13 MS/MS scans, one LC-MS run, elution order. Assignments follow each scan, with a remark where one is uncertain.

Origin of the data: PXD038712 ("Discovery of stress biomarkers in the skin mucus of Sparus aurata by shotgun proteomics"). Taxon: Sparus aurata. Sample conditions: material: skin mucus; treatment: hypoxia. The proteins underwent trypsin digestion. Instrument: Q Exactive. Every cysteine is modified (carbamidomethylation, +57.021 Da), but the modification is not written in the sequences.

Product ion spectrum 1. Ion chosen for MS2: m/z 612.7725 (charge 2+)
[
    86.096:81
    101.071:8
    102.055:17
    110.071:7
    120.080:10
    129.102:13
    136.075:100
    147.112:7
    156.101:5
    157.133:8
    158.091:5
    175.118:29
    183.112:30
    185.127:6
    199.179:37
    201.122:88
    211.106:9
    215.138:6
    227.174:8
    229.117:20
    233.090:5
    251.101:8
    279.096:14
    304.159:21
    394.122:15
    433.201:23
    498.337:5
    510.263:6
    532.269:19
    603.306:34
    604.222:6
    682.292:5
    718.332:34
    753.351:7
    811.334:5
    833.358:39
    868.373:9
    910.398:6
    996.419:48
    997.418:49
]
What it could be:
1. EVYDDAVEER	high, 99%
Molecular formula: C51H77N13O22
Taxon: Sparus aurata
Observed mass: 1223.530 Da
Residues the ladder does not order: E1-V2
Interpreted peaks:
102.055 a(1)
136.075 imm(Y)
158.091 y(1)-NH3
175.118 y(1)
201.122 a(2)
211.106 b(2)-H2O
229.117 b(2)
251.101 int(YD-CO)
279.096 int(YD)
304.159 y(2)
394.122 int(YDD)
433.201 y(3)
532.269 y(4)
603.306 y(5)
604.222 b(5)-H2O
718.332 y(6)
833.358 y(7)
996.419 y(8)
Another precursor seems to contribute: LIEDNEYTAR (2+, m/z 612.30): b(2) 227.174, y(4) 510.263, y(6) 753.351, y(7) 868.373, y(8) 997.418

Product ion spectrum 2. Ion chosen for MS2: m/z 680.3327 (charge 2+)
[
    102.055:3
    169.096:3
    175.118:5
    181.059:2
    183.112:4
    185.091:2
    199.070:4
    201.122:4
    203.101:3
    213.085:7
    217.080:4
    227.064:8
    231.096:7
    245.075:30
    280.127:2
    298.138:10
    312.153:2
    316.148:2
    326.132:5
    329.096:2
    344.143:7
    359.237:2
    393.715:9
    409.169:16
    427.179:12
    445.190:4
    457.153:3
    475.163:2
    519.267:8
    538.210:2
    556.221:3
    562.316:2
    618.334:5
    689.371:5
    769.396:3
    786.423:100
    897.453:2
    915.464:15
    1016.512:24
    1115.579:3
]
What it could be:
1. EDVTEPAVCALR	high, 99%
Molecular formula: C56H94N16O21S
Taxon: Sparus aurata
Observed mass: 1358.651 Da
Residues the ladder does not order: E1-D2, A10-L11
Interpreted peaks:
102.055 a(1)
169.096 int(PA)
175.118 y(1)
183.112 int(VT-H2O)
201.122 int(VT)
203.101 int(TE-CO)
213.085 int(TE-H2O)
217.080 a(2)
227.064 b(2)-H2O
231.096 int(TE)
245.075 b(2)
280.127 int(EPA-H2O)
298.138 int(EPA)
316.148 a(3)
326.132 b(3)-H2O
344.143 b(3)
359.237 y(3)
393.715 y(7)++
427.179 b(4)-H2O
445.190 b(4)
519.267 y(4)
556.221 b(5)-H2O
618.334 y(5)
689.371 y(6)
769.396 y(7)-NH3
786.423 y(7)
897.453 y(8)-H2O
915.464 y(8)
1016.512 y(9)
1115.579 y(10)

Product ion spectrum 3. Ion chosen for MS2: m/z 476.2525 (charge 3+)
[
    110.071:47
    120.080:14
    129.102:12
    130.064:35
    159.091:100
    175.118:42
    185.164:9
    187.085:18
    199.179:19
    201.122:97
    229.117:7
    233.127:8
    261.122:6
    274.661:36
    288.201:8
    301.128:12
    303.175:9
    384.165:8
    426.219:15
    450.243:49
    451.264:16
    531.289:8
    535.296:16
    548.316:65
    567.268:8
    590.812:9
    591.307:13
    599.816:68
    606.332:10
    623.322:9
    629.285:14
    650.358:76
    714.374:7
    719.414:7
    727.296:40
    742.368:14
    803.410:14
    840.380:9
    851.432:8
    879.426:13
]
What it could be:
1. DIEDRLHPYLR	high, 99%
Molecular formula: C63H99N19O19
Taxon: Sparus aurata
Observed mass: 1425.736 Da
Residues the ladder does not order: D1-I2, D4-R5
Interpreted peaks:
110.071 imm(H)
175.118 y(1)
201.122 a(2)
229.117 b(2)
233.127 int(PY-CO)
261.122 int(PY)
274.661 y(4)++
288.201 y(2)
451.264 y(3)
531.289 y(4)-NH3
535.296 y(8)++
548.316 y(4)
590.812 y(9)-H2O++
591.307 y(9)-NH3++
599.816 y(9)++
629.285 b(5)
714.374 a(6)
742.368 b(6)
851.432 a(7)
879.426 b(7)

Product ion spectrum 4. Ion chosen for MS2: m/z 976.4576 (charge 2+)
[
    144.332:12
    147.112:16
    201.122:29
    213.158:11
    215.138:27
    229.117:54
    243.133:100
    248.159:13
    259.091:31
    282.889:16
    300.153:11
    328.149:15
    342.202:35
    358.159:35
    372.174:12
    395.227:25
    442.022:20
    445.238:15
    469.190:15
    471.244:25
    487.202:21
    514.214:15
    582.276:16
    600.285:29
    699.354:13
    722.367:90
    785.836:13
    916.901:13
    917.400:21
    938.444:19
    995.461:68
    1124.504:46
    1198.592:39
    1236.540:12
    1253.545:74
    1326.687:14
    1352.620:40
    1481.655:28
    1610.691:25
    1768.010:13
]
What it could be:
1. LEVEEVEEGSEPTEFTK	high, 99%
Molecular formula: C84H130N18O35
Taxon: Sparus aurata
Observed mass: 1950.901 Da
Residues the ladder does not order: L1-E2, S10-E11, P12-E14
Interpreted peaks:
147.112 y(1)
201.122 int(EV-CO)
215.138 a(2)
229.117 int(EV)
243.133 b(2)
248.159 y(2)
259.091 int(EE)
328.149 int(EPT)
342.202 b(3)
358.159 int(EVE)
395.227 y(3)
471.244 b(4)
487.202 int(EVEE)
582.276 b(5)-H2O
600.285 b(5)
699.354 b(6)
722.367 y(6)
938.444 y(8)
995.461 y(9)
1124.504 y(10)
1253.545 y(11)
1352.620 y(12)
1481.655 y(13)
1610.691 y(14)

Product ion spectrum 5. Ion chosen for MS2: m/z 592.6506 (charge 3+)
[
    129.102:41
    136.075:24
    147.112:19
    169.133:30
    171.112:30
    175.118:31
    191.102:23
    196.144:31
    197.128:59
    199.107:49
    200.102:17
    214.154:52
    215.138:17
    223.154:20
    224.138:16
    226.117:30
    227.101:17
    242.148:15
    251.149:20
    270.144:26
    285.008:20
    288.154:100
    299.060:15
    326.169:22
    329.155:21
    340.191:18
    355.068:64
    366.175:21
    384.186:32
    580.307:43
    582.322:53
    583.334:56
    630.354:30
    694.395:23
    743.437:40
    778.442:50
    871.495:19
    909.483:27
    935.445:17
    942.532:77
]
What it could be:
1. GAKPEVPVMPQGTPVPTA	fairly high, 90%
Molecular formula: C79H130N20O24S
Taxon: Sparus aurata
Observed mass: 1774.930 Da
Residues the ladder does not order: G1-V6, P10-V15, T17-A18
Interpreted peaks:
191.102 y(2)
270.144 y(3)-H2O
288.154 y(3)
326.169 int(PEV)
340.191 b(7)++
384.186 int(PQGT)
580.307 int(PQGTPV)
582.322 b(6)
778.442 b(8)
909.483 b(9)

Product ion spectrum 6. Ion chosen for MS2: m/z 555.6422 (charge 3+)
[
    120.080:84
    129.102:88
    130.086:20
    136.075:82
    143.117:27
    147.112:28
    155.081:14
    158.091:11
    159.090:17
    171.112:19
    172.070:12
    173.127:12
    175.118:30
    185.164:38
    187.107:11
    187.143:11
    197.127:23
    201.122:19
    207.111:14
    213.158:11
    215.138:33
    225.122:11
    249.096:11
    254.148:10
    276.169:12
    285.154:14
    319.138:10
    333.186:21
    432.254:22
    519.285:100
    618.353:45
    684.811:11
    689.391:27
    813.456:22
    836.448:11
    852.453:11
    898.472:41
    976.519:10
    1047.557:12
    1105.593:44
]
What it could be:
1. IGNFKPGVYAVSVTGR	high, 99%
Molecular formula: C76H121N21O21
Taxon: Sparus aurata
Observed mass: 1663.905 Da
Residues the ladder does not order: I1-G2, F4-K5, P6-V8, T14-G15
Interpreted peaks:
120.080 imm(F)
136.075 imm(Y)
143.117 a(2)
155.081 int(PG)
158.091 y(1)-NH3
171.112 b(2)
172.070 int(GN)
173.127 int(VT-CO)
175.118 y(1)
187.107 int(VS)
201.122 int(VT)
254.148 int(PGV)
276.169 int(FK)
285.154 b(3)
319.138 int(GNF)
333.186 y(3)
432.254 y(4)
519.285 y(5)
618.353 y(6)
689.391 y(7)
813.456 b(8)
852.453 y(8)
976.519 b(9)
1047.557 b(10)
1105.593 y(11)

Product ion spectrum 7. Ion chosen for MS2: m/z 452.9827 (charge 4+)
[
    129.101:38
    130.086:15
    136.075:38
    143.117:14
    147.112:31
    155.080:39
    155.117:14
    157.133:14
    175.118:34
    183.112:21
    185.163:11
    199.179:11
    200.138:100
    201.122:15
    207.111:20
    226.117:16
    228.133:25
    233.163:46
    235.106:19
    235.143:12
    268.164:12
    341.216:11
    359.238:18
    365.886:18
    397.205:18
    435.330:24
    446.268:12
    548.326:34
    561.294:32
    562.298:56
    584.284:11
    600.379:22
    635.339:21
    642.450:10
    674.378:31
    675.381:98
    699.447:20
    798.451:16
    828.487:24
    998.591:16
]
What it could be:
1. ATAIEMVTSLAHSQHGR	low, 60%
Observed mass: 1807.902 Da
Interpreted peaks:
155.080 b(2)-H2O
175.118 y(1)
226.117 b(3)-H2O
584.284 y(5)

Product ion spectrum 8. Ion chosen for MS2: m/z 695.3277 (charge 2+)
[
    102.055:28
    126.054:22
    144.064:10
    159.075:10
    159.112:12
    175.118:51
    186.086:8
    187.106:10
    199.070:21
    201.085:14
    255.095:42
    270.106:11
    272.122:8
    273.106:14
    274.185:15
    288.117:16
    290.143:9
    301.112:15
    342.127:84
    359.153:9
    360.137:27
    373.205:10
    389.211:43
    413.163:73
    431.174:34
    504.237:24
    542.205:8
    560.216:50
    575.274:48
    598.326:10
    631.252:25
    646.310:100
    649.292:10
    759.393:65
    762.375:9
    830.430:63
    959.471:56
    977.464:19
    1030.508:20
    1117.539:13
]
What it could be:
1. (ac)-TESAEAIAADVDR	high, 99%
Molecular formula: C56H92N16O25
Taxon: Sparus aurata
Observed mass: 1388.641 Da
Residues the ladder does not order: none
Interpreted peaks:
102.055 imm(E)
144.064 b(1)
159.075 int(SA)
175.118 y(1)
201.085 int(AE)
255.095 b(2)-H2O
270.106 int(ESA-H2O)
272.122 int(AEA)
273.106 b(2)
288.117 int(ESA)
290.143 y(2)
342.127 b(3)-H2O
359.153 int(SAEA)
360.137 b(3)
389.211 y(3)
413.163 b(4)-H2O
431.174 b(4)
504.237 y(4)
542.205 b(5)-H2O
560.216 b(5)
575.274 y(5)
631.252 b(6)
646.310 y(6)
759.393 y(7)
830.430 y(8)
959.471 y(9)
1030.508 y(10)
1117.539 y(11)
Another precursor seems to contribute: GQDLSQIMEDVR (2+, m/z 695.83): b(2) 186.086, y(2) 274.185, b(3) 301.112, y(5) 649.292, y(6) 762.375, y(8) 977.464

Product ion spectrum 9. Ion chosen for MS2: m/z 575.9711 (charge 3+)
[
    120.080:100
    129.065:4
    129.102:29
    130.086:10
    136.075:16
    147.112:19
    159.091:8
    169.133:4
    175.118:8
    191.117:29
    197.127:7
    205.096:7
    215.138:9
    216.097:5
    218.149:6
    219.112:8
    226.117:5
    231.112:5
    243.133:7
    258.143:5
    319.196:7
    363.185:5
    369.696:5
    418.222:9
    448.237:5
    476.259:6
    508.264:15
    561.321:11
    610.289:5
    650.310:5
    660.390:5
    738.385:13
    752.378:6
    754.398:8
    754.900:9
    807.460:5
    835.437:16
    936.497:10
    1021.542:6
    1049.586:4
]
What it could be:
1. AFSQDKIEFVLETAK	high, 99%
Molecular formula: C79H124N18O25
Taxon: Sparus aurata
Observed mass: 1724.891 Da
Residues the ladder does not order: A1-F2, S3-K6
Interpreted peaks:
120.080 imm(F)
129.102 y(1)-H2O
130.086 y(1)-NH3
147.112 y(1)
191.117 a(2)
215.138 int(IE-CO)
216.097 int(SQ)
218.149 y(2)
219.112 b(2)
243.133 int(IE)
319.196 y(3)
448.237 y(4)
561.321 y(5)
660.390 y(6)
754.398 y(13)++
754.900 y(13)++ M+1
807.460 y(7)
936.497 y(8)
1049.586 y(9)

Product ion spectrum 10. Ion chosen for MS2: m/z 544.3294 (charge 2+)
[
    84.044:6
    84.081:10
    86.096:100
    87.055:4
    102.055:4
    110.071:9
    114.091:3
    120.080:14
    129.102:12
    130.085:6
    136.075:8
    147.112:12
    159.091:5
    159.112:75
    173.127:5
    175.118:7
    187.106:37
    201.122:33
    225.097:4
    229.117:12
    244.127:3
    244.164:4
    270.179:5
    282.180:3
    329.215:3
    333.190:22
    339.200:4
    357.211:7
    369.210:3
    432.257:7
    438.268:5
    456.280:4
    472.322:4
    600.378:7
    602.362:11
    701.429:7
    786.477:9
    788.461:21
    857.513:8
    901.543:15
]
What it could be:
1. SVISVGLVWK	high, 99%
Molecular formula: C52H86N12O13
Taxon: Sparus aurata
Observed mass: 1086.644 Da
Residues the ladder does not order: S1-V2, G6-L7
Interpreted peaks:
84.081 imm(K-NH3)
86.096 imm(L/I)
129.102 y(1)-H2O
130.085 y(1)-NH3
147.112 y(1)
159.091 imm(W)
159.112 a(2)
173.127 int(IS-CO)
187.106 b(2)
201.122 int(IS)
244.127 int(SVG)
270.179 int(VGL)
282.180 b(3)-H2O
333.190 y(2)
357.211 int(ISVG)
369.210 b(4)-H2O
432.257 y(3)
602.362 y(5)
701.429 y(6)
788.461 y(7)
901.543 y(8)

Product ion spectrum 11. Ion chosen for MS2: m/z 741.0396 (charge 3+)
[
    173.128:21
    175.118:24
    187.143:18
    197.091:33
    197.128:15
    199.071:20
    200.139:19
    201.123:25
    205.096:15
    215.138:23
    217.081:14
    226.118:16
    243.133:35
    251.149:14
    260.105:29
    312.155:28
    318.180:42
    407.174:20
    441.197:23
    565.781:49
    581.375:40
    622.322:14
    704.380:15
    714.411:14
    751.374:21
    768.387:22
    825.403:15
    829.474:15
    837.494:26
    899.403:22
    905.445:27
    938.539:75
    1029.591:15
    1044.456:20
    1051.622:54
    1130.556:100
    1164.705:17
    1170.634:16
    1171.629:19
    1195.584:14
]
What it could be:
1. ESLELMQFLPQHTIESYR	fairly high, 90%
Molecular formula: C99H153N25O31S
Taxon: Sparus aurata
Observed mass: 2220.097 Da
Residues the ladder does not order: E1-S2, L3-L5, M6-F8, P10-Q11, T13-Y17
Interpreted peaks:
175.118 y(1)
199.071 b(2)-H2O
217.081 b(2)
312.155 b(3)-H2O
407.174 int(MQF)
441.197 b(4)-H2O
565.781 y(9)++
622.322 y(10)++
768.387 y(6)
825.403 y(13)++
905.445 y(7)
1130.556 y(9)

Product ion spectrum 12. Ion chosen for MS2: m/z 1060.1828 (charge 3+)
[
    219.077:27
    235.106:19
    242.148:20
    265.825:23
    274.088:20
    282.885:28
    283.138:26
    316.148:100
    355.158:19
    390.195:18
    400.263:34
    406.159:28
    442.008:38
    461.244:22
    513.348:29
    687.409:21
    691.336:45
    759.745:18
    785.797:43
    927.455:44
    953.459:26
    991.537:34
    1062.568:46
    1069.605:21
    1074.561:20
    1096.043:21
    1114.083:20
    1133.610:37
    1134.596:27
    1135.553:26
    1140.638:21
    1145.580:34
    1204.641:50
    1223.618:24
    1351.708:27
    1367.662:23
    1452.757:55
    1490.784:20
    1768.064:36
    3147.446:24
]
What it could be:
1. SLDMDGNGVVSFEEFVTFAAAMTM(ox)VLPRK	medium, 70%
2. SLDMDGNGVVSFEEFVTFAAAM(ox)TMVLPRK	very low, 20%
Taxon: Sparus aurata
Observed mass: 3177.527 Da
Interpreted peaks (best match):
235.106 int(SF)
316.148 b(3)
400.263 y(3)
406.159 int(FEE)
513.348 y(4)
991.537 y(8)
1062.568 y(9)
1069.605 y(10)-CH4SO
1096.043 y(19)++
1133.610 y(10)
1145.580 y(20)++
1204.641 y(11)
1223.618 y(22)++
1351.708 y(12)
1452.757 y(13)

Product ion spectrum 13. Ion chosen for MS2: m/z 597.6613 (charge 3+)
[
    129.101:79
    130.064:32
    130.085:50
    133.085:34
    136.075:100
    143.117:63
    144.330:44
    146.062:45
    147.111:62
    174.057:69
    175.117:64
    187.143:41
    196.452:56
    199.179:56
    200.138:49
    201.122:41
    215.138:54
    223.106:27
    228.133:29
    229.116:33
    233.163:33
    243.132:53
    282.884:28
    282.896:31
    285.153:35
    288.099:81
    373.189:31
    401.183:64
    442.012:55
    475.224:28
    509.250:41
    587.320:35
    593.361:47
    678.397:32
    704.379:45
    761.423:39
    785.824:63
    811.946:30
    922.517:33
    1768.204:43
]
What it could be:
1. (ac)-MNIVGQLAETVFVTVK	fairly high, 90%
Molecular formula: C81H135N19O24S
Taxon: Sparus aurata
Observed mass: 1789.962 Da
Residues the ladder does not order: V4-A8, E9-V11, F12-V15
Interpreted peaks:
129.101 y(1)-H2O
130.085 y(1)-NH3
146.062 a(1)
147.111 y(1)
174.057 b(1)
215.138 y(4)-NH3++
285.153 int(VGQ)
288.099 b(2)
373.189 a(3)
401.183 b(3)
593.361 y(5)
922.517 y(8)